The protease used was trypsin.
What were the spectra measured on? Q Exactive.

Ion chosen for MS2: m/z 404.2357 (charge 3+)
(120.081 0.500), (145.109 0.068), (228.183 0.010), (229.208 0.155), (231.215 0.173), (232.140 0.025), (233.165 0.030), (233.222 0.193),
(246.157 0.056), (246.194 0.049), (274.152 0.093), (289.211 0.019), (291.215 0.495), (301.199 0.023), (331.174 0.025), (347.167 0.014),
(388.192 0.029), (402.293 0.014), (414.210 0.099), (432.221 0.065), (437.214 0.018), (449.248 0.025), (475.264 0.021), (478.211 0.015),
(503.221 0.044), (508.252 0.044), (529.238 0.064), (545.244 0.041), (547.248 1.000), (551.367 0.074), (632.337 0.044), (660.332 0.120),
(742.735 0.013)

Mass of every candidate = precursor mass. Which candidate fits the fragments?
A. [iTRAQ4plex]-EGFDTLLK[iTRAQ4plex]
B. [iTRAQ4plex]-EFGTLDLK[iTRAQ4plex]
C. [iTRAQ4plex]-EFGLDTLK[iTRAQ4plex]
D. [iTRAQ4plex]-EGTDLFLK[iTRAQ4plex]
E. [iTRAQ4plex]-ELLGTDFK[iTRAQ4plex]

The answer is D, [iTRAQ4plex]-EGTDLFLK[iTRAQ4plex]. Matched b and y ions per candidate: 3 for A, 2 for B, 2 for C, 7 for D and 2 for E.

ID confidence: 0.99
Marked peaks: 120.081 imm F | 145.109 whole tag | 246.157 a1 | 274.152 b1 | 291.215 y1 | 331.174 b2 | 414.210 b3-H2O | 432.221 b3 | 529.238 b4-H2O | 547.248 b4 | 551.367 y3 | 632.337 a5 | 660.332 b5